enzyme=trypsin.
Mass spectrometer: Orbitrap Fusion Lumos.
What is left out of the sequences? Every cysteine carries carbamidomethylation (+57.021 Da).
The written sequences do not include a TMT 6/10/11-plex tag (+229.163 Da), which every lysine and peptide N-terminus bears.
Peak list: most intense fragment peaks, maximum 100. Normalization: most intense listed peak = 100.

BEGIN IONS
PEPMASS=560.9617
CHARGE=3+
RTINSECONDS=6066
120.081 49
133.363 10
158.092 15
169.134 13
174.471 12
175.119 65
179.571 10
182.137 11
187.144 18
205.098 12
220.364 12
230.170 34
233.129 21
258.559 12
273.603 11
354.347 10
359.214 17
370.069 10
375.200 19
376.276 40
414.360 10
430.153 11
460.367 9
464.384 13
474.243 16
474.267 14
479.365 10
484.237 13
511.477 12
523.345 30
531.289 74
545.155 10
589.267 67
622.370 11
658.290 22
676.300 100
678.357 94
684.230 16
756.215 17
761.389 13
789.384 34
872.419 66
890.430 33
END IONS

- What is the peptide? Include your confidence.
  EDDSLTIFGVAER
Confidence: secure, 99%

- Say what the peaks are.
  y1 at 175.119 | y3 at 375.200 | y4 at 474.267 | y5 at 531.289 | y6 at 678.357 | b1 at 359.214 | b2 at 474.243 | b3 at 589.267 | b4 at 676.300 | b5 at 789.384 | b6 at 890.430 | y1-NH3 at 158.092 | b4-H2O at 658.290 | b6-H2O at 872.419 | a5 at 761.389 | internal FG at 205.098 | imm. F at 120.081 | whole tag at 230.170

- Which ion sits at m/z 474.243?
  m/z 474.243 = b2; the first 2 residues (ED), charge 1+.

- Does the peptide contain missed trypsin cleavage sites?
  None were missed.

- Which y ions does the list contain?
  y1, y3, y4, y5 and y6.

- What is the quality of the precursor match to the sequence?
  The calculated m/z is 560.9596, so the error is +3.8 ppm.